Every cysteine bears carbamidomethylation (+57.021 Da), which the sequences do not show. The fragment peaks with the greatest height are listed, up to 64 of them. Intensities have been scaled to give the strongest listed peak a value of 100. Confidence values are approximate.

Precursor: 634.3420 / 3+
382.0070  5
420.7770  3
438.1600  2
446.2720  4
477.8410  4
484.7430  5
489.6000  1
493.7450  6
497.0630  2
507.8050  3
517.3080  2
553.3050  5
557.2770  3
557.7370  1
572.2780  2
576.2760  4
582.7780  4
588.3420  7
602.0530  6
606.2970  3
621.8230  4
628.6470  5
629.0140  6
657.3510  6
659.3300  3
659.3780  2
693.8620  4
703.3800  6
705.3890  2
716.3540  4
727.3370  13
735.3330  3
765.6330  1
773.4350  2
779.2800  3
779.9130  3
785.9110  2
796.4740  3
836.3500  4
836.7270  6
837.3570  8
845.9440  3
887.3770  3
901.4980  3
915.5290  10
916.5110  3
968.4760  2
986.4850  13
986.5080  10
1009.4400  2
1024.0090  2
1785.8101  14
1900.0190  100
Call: LVKKDSMLPDDAAATLGR 0.90
Mass error: -2.4 ppm
Protein match: 3-hydroxybutyryl-CoA dehydrogenase (CHLRE_12g534350v5, A0A2K3D509)
Species: Chlamydomonas reinhardtii
Precursor neutral mass: 1900.004 Da
Explained peaks: y10 at 986.4850 | b8 at 915.5290 | y6 at 588.3420 | y10²⁺ at 493.7450 | b12²⁺ at 657.3510 | y10-H2O²⁺ at 484.7430 | y4 at 446.2720 | b11²⁺ at 621.8230 | y13²⁺ at 659.3300 | y7 at 659.3780 | y5 at 517.3080 | y10-H2O at 968.4760

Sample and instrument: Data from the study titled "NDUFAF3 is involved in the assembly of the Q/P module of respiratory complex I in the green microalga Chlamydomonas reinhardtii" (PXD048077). Sample species: Chlamydomonas reinhardtii. Conditions of this sample: material: purified mitochondria; extract: immunoprecipitation eluate. Digestion was done with trypsin. Measured on Q Exactive.